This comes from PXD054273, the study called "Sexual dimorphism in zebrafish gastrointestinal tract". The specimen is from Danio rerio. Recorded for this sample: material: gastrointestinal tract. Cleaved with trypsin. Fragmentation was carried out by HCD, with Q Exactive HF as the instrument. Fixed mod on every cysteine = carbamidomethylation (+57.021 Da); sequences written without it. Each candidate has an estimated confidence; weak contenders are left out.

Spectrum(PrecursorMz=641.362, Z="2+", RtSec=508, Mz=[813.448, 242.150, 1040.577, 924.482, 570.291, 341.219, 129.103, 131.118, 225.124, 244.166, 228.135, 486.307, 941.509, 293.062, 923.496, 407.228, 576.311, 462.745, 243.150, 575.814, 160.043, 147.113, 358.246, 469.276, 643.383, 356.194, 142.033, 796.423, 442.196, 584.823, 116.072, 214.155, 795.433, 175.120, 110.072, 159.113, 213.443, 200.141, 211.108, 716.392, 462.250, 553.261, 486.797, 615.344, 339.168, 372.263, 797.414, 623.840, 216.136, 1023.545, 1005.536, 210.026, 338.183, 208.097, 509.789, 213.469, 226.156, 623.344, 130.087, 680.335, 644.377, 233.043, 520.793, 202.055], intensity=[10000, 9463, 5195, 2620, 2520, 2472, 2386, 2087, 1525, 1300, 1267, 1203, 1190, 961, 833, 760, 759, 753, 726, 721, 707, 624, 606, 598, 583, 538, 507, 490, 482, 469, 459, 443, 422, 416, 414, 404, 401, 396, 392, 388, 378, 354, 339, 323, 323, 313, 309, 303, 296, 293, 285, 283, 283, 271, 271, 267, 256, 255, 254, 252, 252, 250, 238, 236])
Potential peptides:
1) IQVQPTENKPK [0.99]
Mods: none
Monoisotopic mass: 1280.7089 Da
Cleavages seen: 10 of 10
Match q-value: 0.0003
Organism: Danio rerio
Neutral mass: 1280.709 Da
Termini: one end was not made by the enzyme
Fragment matches:
129.103: y1-18
130.087: y1-17
147.113: y1
200.141: internal QV-28
214.155: a2
225.124: b2-17
226.156: y2-18
228.135: internal QV
242.150: b2
244.166: y2
341.219: b3
356.194: internal QVQ
372.263: y3
407.228: y7^2
442.196: internal PTEN
462.250: y8-18^2
462.745: y8-17^2
469.276: b4
486.307: y4
520.793: y9^2
570.291: internal PTENK
575.814: y10-18^2
576.311: y10-17^2
584.823: y10^2
615.344: y5
716.392: y6
795.433: y7-18
796.423: b7
813.448: y7
923.496: y8-18
924.482: y8-17
941.509: y8
1023.545: y9-17
1040.577: y9